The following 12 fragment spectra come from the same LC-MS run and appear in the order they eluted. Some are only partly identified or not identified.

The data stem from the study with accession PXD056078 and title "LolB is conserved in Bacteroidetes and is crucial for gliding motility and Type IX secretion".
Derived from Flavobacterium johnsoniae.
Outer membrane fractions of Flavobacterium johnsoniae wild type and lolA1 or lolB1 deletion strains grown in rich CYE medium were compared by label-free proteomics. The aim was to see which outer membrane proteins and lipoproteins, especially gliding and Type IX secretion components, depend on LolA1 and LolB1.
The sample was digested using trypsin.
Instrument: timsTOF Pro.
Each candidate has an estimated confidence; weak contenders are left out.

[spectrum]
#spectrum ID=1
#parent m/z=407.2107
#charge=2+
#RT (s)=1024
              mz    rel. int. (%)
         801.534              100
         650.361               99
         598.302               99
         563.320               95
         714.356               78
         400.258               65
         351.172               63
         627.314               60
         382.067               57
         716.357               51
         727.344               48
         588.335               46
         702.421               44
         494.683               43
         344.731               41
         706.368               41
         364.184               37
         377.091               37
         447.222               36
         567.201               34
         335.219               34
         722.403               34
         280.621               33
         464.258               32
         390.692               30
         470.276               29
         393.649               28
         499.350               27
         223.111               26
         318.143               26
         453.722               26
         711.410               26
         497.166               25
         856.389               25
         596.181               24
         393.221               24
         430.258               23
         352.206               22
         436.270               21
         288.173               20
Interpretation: VSYLGM[Oxidation]K
Est. probability: 99%
Elemental formula: C36H60N8O11S | Mass error: -4.1 ppm
Peaks accounted for:
351.172	y3
464.258	y4
627.314	y5
714.356	y6
400.258	y4-CH4SO
447.222	y4-NH3
563.320	y5-CH4SO

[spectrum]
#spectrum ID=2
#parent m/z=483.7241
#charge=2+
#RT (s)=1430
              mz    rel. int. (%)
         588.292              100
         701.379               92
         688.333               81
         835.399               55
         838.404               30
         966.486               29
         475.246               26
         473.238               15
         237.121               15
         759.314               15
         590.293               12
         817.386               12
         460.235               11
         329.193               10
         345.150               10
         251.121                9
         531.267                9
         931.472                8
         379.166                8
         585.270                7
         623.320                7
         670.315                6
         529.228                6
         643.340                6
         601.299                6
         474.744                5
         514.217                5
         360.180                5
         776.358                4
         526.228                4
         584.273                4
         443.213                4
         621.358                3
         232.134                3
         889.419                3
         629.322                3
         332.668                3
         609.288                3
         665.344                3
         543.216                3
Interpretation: MFSQYYK
Est. probability: 99%
Elemental formula: C46H63N9O12S | Mass error: +2.0 ppm
Peaks accounted for:
473.238	y3
601.299	y4
688.333	y5
835.399	y6
584.273	y4-NH3
670.315	y5-H2O
817.386	y6-H2O
251.121	a2
526.228	int FSQY
Further peaks fit a co-eluting peptide: TYIGAMPGR/2 at m/z 483.25, with y3 329.193, y4 460.235, y5 531.267, y6 588.292, y7 701.379

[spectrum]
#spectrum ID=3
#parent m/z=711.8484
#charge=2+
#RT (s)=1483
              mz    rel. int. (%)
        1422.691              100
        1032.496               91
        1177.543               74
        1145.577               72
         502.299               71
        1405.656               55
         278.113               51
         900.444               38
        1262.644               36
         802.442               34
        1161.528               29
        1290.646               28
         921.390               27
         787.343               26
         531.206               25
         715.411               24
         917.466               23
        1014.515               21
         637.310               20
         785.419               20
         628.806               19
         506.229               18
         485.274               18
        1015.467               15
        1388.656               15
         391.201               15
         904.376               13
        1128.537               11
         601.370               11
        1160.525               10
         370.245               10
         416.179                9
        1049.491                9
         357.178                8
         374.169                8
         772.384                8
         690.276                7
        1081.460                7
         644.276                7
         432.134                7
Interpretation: YNIDDSNVKQLN
Est. probability: 99%
Elemental formula: C60H95N17O23 | Mass error: +2.5 ppm | Protein match: Hypothetical lipoprotein (Fjoh_2342, A5FHF7) | Species: Flavobacterium johnsoniae
Peaks accounted for:
502.299	y4
601.370	y5
715.411	y6
802.442	y7
917.466	y8
1032.496	y9
1145.577	y10
278.113	b2
391.201	b3
506.229	b4
921.390	b8
1049.491	b9
1177.543	b10
1290.646	b11
357.178	y3-NH3
485.274	y4-NH3
785.419	y7-NH3
900.444	y8-NH3
1015.467	y9-NH3
1128.537	y10-NH3
374.169	b3-NH3
690.276	b6-H2O
904.376	b8-NH3
1160.525	b10-NH3
637.310	b11-NH3++
1262.644	a11
1422.691	precursor
370.245	int KQL
416.179	int DSNV
432.134	int DDSN

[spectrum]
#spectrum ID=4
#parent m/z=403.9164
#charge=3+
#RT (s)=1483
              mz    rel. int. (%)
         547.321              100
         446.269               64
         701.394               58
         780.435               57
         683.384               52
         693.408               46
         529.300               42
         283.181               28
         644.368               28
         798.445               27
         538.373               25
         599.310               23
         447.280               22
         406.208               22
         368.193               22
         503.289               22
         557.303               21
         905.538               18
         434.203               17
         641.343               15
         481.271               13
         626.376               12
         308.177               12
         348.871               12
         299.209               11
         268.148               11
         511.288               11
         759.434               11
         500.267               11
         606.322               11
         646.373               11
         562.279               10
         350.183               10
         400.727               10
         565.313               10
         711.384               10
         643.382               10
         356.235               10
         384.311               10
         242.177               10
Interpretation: IKGIPGPTGTIR
Est. probability: 99%
Elemental formula: C54H96N16O15 | Mass error: +2.7 ppm
Peaks accounted for:
446.269	y4
547.321	y5
644.368	y6
701.394	y7
798.445	y8
299.209	b3
529.300	y5-H2O
683.384	y7-H2O
780.435	y8-H2O

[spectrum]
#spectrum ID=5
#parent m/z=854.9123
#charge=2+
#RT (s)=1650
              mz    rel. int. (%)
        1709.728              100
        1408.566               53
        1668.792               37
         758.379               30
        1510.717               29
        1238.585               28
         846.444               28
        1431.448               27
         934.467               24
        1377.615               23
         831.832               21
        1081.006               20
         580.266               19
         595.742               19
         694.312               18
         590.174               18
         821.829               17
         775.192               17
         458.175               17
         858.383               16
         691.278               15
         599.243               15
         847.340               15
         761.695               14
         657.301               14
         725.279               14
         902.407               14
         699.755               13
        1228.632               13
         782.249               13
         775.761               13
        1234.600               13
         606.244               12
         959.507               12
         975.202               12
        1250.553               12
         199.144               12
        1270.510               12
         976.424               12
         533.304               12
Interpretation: VVFEETASGSAGDQIAK
Est. probability: 90%
Elemental formula: C73H117N19O28 | Mass error: -12.6 ppm | Protein match: Sodium:dicarboxylate symporter (Fjoh_1513, A5FJS7) | Species: Flavobacterium johnsoniae
Peaks accounted for:
846.444	y9
1234.600	y13
1510.717	y15
199.144	b2
1250.553	b13
758.379	b7-H2O

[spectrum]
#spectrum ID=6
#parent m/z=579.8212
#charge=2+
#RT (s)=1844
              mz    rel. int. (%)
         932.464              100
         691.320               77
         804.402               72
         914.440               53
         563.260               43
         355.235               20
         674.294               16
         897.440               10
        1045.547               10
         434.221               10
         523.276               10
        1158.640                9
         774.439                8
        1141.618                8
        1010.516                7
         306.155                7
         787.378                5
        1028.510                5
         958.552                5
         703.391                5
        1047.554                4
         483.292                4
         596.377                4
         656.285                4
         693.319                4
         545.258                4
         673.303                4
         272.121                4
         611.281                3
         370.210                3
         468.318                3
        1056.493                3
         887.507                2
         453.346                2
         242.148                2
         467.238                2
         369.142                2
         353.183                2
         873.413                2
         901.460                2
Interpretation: AEALAVELTNK
Est. probability: 90%
Elemental formula: C50H87N13O18 | Mass error: -1.2 ppm
Peaks accounted for:
703.391	y6
774.439	y7
887.507	y8
958.552	y9
272.121	b3

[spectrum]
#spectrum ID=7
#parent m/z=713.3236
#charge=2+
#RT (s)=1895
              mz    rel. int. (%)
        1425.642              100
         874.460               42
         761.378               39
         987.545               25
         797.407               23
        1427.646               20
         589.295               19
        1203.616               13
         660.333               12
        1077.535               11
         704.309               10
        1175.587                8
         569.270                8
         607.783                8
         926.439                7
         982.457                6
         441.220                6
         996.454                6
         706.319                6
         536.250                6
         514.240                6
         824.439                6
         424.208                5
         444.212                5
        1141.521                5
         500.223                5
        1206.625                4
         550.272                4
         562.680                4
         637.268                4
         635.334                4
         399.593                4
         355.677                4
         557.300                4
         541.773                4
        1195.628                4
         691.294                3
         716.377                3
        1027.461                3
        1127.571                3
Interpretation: [Gln->pyro-Glu]-QTWTEDLQEHR
Est. probability: 90%
Elemental formula: C61H88N18O22 | Mass error: +0.4 ppm | Protein match: Ferrichrome-iron receptor (BKM63_15575, A0A1J7CN82) | Species: Flavobacterium johnsoniae
Peaks accounted for:
441.220	y3
569.270	y4
926.439	y7
1027.461	y8
514.240	y8++
500.223	b4
704.309	precursor-H2O++
1425.642	precursor

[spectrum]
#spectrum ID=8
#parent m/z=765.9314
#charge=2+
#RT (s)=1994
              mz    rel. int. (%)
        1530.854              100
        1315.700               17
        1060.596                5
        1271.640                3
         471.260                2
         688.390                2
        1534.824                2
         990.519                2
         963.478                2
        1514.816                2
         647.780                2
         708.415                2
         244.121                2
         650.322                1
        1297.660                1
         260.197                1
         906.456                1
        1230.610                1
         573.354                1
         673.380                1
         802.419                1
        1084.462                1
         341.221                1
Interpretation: DKNIPFKDAIELK
Est. probability: 90%
Elemental formula: C70H115N17O21 | Mass error: +1.9 ppm | Protein match: Valine--tRNA ligase (valS, A0A1M5NIA2) | Species: Flavobacterium johnsoniae
Peaks accounted for:
260.197	y2
573.354	y5
688.390	y6
1060.596	y9
708.415	y12++
471.260	b4
1271.640	b11
1530.854	precursor

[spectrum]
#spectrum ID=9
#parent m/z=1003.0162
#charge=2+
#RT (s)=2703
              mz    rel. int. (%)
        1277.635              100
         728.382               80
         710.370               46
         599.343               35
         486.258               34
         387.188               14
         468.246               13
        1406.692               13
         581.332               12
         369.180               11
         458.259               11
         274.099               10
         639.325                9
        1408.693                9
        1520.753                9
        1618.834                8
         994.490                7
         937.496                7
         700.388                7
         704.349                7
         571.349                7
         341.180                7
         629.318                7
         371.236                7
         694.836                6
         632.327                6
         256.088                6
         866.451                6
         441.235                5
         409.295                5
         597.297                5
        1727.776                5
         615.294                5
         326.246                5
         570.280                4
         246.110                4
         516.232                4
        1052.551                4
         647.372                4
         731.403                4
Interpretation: DGTIVLEPENYQLDSLAK
Est. probability: 90%
Elemental formula: C88H141N21O32 | Mass error: +6.3 ppm | Protein match: Histidine biosynthesis bifunctional protein HisB (hisB, A5FFX9) | Species: Flavobacterium johnsoniae
Peaks accounted for:
937.496	y8
1277.635	y11
639.325	y11++
1406.692	y12
1618.834	y14
866.451	y15++
274.099	b3
387.188	b4
486.258	b5
599.343	b6
728.382	b7
694.836	y12-H2O++
256.088	b3-H2O
369.180	b4-H2O
468.246	b5-H2O
581.332	b6-H2O
710.370	b7-H2O
246.110	a3
458.259	a5
571.349	a6
700.388	a7
994.490	precursor-NH3++
326.246	int IVL

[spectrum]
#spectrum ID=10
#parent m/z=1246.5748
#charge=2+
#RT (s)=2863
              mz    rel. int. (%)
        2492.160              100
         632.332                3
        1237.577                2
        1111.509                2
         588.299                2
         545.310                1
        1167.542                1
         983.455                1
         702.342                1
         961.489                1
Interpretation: ASLGNYIFDNVNSNMGYSDAALR
Est. probability: 60%
Peaks accounted for:
545.310	y5
632.332	y6
983.455	y9
1167.542	y21++
702.342	b7-NH3
1237.577	precursor-H2O++
2492.160	precursor

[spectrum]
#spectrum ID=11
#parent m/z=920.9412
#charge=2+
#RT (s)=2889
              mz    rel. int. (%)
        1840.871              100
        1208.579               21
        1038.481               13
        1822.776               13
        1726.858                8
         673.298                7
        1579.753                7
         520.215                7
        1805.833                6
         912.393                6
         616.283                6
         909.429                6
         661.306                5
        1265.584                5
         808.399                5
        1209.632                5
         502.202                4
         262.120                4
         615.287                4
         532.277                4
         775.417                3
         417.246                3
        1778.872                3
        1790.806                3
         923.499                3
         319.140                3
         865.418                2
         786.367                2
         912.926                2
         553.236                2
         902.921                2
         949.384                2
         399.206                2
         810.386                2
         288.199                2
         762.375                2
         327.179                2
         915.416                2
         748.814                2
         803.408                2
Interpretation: NFGNSLGLETFEDEIR
Est. probability: 99%
Elemental formula: C80H121N21O29 | Mass error: +2.1 ppm
Peaks accounted for:
288.199	y2
417.246	y3
532.277	y4
661.306	y5
808.399	y6
909.429	y7
1038.481	y8
1208.579	y10
1579.753	y14
1726.858	y15
262.120	b2
319.140	b3
520.215	b5
803.408	b8
502.202	b5-H2O
615.287	b6-H2O
616.283	b6-NH3
673.298	b7-NH3
786.367	b8-NH3
915.416	b9-NH3
1840.871	precursor

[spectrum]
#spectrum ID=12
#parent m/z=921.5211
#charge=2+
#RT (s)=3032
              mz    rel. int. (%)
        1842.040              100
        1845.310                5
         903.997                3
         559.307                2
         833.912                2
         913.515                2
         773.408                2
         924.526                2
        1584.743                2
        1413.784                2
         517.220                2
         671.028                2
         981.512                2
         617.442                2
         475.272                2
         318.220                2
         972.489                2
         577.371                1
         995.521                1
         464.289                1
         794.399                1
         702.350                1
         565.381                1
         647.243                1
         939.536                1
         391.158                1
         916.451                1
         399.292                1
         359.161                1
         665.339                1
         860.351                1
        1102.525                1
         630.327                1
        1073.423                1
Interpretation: KTSLTLTTGFTNLFLGK
Est. probability: 60%
Peaks accounted for:
464.289	y4
577.371	y5
939.536	y8
1842.040	precursor